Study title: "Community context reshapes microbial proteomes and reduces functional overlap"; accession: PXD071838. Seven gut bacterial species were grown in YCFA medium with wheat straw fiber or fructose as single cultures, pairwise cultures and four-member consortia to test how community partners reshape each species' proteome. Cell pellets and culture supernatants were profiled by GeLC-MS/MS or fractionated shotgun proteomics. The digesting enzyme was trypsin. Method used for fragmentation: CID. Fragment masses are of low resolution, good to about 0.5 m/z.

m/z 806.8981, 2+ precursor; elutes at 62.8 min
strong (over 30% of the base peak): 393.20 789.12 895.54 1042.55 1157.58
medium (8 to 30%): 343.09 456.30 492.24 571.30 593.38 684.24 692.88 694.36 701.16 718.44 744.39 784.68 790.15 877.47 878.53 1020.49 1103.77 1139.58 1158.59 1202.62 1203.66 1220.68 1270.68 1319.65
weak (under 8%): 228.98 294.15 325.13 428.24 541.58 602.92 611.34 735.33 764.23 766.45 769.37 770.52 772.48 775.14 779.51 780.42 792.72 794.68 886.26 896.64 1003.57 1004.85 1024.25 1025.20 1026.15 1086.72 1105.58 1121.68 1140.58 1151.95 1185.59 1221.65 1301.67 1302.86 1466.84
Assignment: DLNIDFSNTTVVM[Oxidation]K (firm)
Chemical formula: C69H113N17O25S
Calculated mass: 1611.7814 Da
Error: +0.1 ppm
Bonds covered: 11 of 13
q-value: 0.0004
Protein match: Ig-like domain (Group 3) (SAMN02745229_03264, A0A1M6C3D4)
Location: 1064-1077
Species: Butyrivibrio fibrisolvens
Precursor neutral mass: 1611.782 Da
Order taken from the database: D1-L2, S7-N8
Marked peaks:
- y2, 294.15
- y3, 393.20
- y4, 492.24
- y5, 593.38
- y6, 694.36
- y8, 895.54
- y9, 1042.55
- y10, 1157.58
- y11, 1270.68
- y12(2+), 692.88
- b3, 343.09
- b4, 456.30
- b5, 571.30
- b6, 718.44
- b9, 1020.49
- b10, 1121.68
- b11, 1220.68
- b12, 1319.65
- b13, 1466.84
- y8-18, 877.47
- y10-18, 1139.58
- b3-18, 325.13
- b9-17, 1003.57
- b11-18, 1202.62
- b12-18, 1301.67
- a4, 428.24
- y8+i, 896.64
- y10+i, 1158.59
- b11-18+i, 1203.66
- b11+i, 1221.65
- b12-18+i, 1302.86